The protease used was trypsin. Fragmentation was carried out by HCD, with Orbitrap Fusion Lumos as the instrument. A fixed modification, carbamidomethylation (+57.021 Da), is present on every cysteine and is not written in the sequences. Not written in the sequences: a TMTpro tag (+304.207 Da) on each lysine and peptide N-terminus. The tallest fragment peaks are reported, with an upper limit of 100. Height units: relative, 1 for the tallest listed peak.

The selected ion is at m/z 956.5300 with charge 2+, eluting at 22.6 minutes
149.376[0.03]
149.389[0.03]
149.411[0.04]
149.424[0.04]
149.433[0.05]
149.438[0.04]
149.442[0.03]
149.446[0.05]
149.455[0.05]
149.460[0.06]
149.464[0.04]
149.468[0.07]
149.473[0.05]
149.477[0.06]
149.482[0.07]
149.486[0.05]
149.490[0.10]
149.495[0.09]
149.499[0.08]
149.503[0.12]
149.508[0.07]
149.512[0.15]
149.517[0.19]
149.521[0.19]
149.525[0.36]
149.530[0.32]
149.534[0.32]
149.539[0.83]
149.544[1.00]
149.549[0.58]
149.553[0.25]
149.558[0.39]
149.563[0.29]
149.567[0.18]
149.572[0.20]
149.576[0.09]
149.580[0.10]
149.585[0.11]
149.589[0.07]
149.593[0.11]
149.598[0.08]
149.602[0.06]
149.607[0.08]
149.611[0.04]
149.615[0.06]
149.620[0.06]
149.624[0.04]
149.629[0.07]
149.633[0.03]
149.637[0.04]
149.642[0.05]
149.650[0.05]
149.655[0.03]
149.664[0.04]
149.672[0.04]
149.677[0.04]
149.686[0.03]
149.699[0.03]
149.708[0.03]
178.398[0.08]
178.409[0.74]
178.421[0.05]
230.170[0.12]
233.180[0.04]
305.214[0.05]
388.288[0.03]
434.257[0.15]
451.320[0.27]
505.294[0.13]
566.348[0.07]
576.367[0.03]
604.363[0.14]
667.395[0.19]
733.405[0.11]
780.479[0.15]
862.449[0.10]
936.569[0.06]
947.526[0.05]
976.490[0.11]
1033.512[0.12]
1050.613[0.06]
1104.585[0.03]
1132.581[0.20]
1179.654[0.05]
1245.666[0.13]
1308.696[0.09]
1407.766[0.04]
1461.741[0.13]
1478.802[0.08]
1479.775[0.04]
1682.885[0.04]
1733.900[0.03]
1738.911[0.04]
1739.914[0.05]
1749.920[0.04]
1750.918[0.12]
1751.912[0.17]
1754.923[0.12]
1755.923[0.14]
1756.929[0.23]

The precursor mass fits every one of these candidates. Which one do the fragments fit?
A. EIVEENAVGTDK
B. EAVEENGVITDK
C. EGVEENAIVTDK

B, peptide EAVEENGVITDK.

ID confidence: 99%
Peak assignments: 451.32 = y1, 566.35 = y2, 667.40 = y3, 780.48 = y4, 936.57 = y6, 1050.61 = y7, 1179.65 = y8, 1308.70 = y9, 1407.77 = y10, 1478.80 = y11, 434.26 = b1, 505.29 = b2, 604.36 = b3, 733.41 = b4, 862.45 = b5, 976.49 = b6, 1033.51 = b7, 1132.58 = b8, 1245.67 = b9, 1461.74 = b11, 576.37 = a3, 1104.59 = a8, 947.53 = precursor-H2O++, 305.21 = tag ion